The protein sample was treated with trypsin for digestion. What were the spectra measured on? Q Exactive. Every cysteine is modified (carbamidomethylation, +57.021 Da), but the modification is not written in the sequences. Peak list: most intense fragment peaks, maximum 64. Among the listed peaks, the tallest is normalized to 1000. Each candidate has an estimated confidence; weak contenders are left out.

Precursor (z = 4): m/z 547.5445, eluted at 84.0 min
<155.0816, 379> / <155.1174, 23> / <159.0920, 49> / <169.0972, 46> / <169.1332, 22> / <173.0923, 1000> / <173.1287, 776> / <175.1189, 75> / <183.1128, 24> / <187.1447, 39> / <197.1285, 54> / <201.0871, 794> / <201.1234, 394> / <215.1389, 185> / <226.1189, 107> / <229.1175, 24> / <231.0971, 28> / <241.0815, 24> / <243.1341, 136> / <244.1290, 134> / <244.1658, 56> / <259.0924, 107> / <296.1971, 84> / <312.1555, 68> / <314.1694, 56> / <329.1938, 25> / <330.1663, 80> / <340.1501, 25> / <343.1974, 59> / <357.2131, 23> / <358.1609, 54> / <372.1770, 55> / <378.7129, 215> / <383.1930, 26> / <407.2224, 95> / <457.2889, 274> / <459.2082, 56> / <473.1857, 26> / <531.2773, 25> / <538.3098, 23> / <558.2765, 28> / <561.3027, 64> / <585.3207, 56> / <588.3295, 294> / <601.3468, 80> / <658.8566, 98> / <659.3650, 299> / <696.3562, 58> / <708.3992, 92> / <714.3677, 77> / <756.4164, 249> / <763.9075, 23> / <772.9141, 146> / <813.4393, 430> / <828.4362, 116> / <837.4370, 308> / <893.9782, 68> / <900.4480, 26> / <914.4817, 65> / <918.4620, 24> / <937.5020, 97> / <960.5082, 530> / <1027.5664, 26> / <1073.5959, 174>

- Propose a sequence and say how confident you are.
  AELSIEEVDKIFGPAMGRPK [99%]

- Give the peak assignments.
  internal GP (155.0816), internal PA (169.0972), a2 (173.0923), internal LS-28 (173.1287), internal LS-18 (183.1128), b2 (201.0871), internal LS (201.1234), internal EL-28 (215.1389), internal GPA (226.1189), internal EV (229.1175), internal EE-28 (231.0971), internal EE-18 (241.0815), internal EL (243.1341), internal DK (244.1290), y2 (244.1658), internal EE (259.0924), internal ELS-18 (312.1555), b3 (314.1694), internal ELS (330.1663), internal EEV-18 (340.1501), internal VDK (343.1974), internal DKI (357.2131), internal EEV (358.1609), internal IEE (372.1770), y7^2 (378.7129), b4-18 (383.1930), y8^2 (407.2224), y4 (457.2889), internal SIEE (459.2082), internal EEVD (473.1857), y5 (588.3295), y11^2 (601.3468), y12^2 (658.8566), y6 (659.3650), y13^2 (708.3992), y7 (756.4164), y14-18^2 (763.9075), y14^2 (772.9141), y8 (813.4393), y15-18^2 (828.4362), y15^2 (837.4370), y16^2 (893.9782), y17^2 (937.5020), y9 (960.5082), y10 (1073.5959)

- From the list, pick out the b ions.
  b2 and b3.

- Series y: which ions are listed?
  y2, y4, y5, y6, y7, y8, y9, y10, y11, y12, y13, y14, y15, y16 and y17.

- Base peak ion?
  The ion a2 accounts for m/z 173.0923: the first 2 residues (AE), charge 1+, minus CO.